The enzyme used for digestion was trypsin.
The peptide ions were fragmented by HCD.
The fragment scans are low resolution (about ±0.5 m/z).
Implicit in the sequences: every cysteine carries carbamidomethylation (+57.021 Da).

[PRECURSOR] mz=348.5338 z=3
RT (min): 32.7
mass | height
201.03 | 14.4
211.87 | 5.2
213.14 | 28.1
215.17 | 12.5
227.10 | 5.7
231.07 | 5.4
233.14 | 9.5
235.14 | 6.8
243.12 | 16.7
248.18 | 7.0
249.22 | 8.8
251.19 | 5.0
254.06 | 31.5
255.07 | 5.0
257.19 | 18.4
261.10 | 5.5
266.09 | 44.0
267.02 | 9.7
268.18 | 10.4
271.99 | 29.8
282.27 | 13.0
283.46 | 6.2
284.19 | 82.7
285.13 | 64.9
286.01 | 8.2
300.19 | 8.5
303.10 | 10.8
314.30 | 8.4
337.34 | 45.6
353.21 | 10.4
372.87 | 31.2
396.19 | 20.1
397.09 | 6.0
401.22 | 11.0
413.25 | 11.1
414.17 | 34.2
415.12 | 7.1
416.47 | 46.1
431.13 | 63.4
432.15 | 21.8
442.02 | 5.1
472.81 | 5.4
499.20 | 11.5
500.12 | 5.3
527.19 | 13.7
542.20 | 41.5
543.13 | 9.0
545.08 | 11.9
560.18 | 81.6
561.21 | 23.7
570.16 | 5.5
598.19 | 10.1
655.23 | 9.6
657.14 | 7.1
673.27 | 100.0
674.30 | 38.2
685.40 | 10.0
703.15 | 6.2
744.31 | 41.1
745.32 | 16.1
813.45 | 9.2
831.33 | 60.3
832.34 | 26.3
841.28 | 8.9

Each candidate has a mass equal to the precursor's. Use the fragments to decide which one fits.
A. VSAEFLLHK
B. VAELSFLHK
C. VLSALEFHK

C, i.e. VLSALEFHK. The counts of b and y ions that match are 4 for A, 8 for B and 12 for C.

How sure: very high
Matched peaks: 284.19 -> y2; 431.13 -> y3; 560.18 -> y4; 673.27 -> y5; 337.34 -> y5++; 744.31 -> y6; 372.87 -> y6++; 831.33 -> y7; 416.47 -> y7++; 472.81 -> y8++; 213.14 -> b2; 300.19 -> b3; 266.09 -> y2-H2O; 414.17 -> y3-NH3; 655.23 -> y5-H2O; 415.12 -> y3-NH3 iso1; 432.15 -> y3 iso1; 561.21 -> y4 iso1; 674.30 -> y5 iso1; 745.32 -> y6 iso1; 832.34 -> y7 iso1